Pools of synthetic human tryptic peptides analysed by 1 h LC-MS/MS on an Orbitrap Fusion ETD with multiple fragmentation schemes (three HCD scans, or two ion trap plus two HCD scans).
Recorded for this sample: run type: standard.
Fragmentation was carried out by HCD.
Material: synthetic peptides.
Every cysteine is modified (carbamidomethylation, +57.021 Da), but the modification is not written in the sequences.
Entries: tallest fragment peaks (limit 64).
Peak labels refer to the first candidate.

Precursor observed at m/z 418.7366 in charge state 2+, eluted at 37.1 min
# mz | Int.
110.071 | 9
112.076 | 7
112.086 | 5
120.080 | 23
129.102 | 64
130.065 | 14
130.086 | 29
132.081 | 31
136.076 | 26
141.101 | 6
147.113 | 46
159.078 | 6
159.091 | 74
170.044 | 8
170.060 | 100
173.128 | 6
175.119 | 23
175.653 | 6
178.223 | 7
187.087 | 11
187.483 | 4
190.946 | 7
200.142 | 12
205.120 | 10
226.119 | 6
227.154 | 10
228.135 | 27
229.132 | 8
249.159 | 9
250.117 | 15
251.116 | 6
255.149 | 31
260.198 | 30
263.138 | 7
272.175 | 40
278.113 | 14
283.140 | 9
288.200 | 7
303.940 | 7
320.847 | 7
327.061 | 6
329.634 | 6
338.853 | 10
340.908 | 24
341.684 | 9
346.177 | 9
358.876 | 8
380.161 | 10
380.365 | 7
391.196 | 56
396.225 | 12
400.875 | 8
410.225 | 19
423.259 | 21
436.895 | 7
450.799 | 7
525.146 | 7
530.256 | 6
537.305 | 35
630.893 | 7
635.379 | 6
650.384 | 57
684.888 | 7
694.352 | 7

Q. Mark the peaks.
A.
| m/z | ion |
|---|---|
| 147.113 | y1 +K |
| 260.198 | y2 +L |
| 423.259 | y3 +Y |
| 537.305 | y4 +N |
| 650.384 | y5 +I |
| 129.102 | y1-H2O |
| 130.086 | y1-NH3 |
| 272.175 | a2 |
| 410.225 | precursor-NH3^2 |
| 391.196 | internal INY |
| 136.076 | immonium Y |
| 159.091 | immonium W |

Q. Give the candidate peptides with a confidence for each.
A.
1. WINYLK (prob. 0.99)

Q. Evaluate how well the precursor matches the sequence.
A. Computed m/z 418.7369, giving -0.7 ppm error.

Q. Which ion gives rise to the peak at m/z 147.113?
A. m/z 147.113 is labelled y1, which refers to the last residue (K), charge 1+.

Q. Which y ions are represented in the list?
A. y1, y2, y3, y4 and y5.